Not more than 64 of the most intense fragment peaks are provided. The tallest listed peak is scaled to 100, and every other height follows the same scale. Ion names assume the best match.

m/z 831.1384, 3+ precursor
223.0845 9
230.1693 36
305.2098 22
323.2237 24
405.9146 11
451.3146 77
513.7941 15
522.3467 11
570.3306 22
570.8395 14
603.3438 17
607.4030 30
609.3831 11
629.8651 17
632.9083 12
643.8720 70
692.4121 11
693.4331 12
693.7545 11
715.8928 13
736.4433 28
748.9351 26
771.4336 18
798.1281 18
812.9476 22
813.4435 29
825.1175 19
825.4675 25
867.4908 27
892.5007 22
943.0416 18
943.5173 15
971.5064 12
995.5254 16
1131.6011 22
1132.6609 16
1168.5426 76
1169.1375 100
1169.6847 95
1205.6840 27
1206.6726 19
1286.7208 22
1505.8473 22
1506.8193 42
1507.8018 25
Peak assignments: 451.3146: y1 | 607.4030: y3 | 736.4433: y4 | 867.4908: y5 | 995.5254: y6 | 1205.6840: y8 | 603.3438: y8++ | 513.7941: b3++ | 570.3306: b4++ | 1286.7208: b5 | 643.8720: b5++ | 692.4121: b6++ | 748.9351: b7++ | 812.9476: b8++ | 971.5064: b11++ | 825.1175: p-H2O+++ | 825.4675: p-NH3+++ | 305.2098: whole tag | 813.4435: b8++ isotope
Proposed peptide: [TMTpro]-C[Carbamidomethyl]K[TMTpro]ELFPIQMEGVK[TMTpro] [99%]
Molecular formula: C94[13C]21H190N20[15N]6O29S2; Theoretical neutral mass: 2490.4160 Da; Mass error: -9.1 ppm; Backbone bonds with an ion: 10 of 12; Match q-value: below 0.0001; Measured neutral mass: 2490.393 Da; Stretches of unproven order: C1-E3

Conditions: Organisms in this study: Homo sapiens and Bos taurus. Tryptic digests labelled with TMTpro, quenched/treated with Tris, hydroxylamine or methylamine (or methanol, ammonium hydroxide for protein mix, 3 h); channels pooled and phosphopeptides enriched with magnetic Zr IMAC beads; LC-MS/MS on Orbitrap Ascend. Experimental condition: strain: Expi293; material: cell line tryptic peptides; treatment: Tris quench. Enzyme: trypsin. Fragmentation was carried out by HCD, with Orbitrap Ascend as the instrument.